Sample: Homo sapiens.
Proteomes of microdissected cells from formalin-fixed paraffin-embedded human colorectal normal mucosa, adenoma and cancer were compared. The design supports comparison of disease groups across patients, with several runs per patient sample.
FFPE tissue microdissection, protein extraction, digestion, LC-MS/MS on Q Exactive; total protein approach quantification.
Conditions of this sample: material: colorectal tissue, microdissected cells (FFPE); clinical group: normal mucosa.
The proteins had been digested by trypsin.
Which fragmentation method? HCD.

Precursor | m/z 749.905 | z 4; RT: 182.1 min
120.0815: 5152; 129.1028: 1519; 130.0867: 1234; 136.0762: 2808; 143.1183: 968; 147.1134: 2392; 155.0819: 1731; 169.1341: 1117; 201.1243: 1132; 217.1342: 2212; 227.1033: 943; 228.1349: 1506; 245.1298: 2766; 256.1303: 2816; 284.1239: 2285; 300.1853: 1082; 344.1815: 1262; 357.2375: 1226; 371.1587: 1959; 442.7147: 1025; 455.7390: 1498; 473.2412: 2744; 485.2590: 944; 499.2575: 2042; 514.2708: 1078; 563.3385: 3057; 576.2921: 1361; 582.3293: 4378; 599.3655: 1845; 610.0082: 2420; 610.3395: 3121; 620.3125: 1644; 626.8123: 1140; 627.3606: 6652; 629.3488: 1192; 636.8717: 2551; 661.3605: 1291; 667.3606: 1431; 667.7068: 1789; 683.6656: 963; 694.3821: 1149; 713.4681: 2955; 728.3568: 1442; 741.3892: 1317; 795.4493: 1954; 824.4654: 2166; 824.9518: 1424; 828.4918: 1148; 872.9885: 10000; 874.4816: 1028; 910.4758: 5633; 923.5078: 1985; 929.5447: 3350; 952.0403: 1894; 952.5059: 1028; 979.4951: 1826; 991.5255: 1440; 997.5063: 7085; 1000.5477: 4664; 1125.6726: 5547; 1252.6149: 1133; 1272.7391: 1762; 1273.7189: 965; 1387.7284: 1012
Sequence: TQRQLPADSPGTPFLDFPVTDSPRILK
Estimated probability: 99%
Other candidates: n/a
Chemical formula: C135H214N36O41; Calculated monoisotopic mass: 2995.5767 Da; Bonds covered: 15 of 26; Source protein: Protein DOP1B (DOP1B, Q9Y3R5); Observed mass: 2995.591 Da; Stretches of unproven order: T1-Q4, P6-A7, P10-G11, F14-L15, P18-V19, S22-L26
Fragment assignments:
m/z 120.08: immonium F
m/z 129.10: y1-H2O
m/z 130.09: y1-NH3
m/z 147.11: y1
m/z 155.08: internal PG
m/z 201.12: internal VT
m/z 217.13: internal PF-CO
m/z 245.13: internal PF
m/z 256.13: internal PGT
m/z 284.12: internal PAD
m/z 357.24: y6++
m/z 371.16: internal PADS
m/z 455.74: b8++
m/z 473.24: internal PFLD
m/z 499.26: b9++
m/z 514.27: b4
m/z 563.34: y10++
m/z 576.29: b11++
m/z 582.33: y15+++
m/z 599.37: a5
m/z 610.34: b5-NH3
m/z 620.31: internal PFLDF
m/z 626.81: b12++
m/z 627.36: b5
m/z 636.87: y11++
m/z 667.36: y18+++
m/z 694.38: y12++
m/z 713.47: y6
m/z 795.45: b7
m/z 824.47: y14++
m/z 828.49: y7
m/z 872.99: y15++
m/z 910.48: b8
m/z 923.51: y16++
m/z 929.54: y8
m/z 979.50: b9-H2O
m/z 991.53: y18-H2O++
m/z 997.51: b9
m/z 1000.55: y18++
m/z 1125.67: y10
m/z 1252.61: b12
m/z 1272.74: y11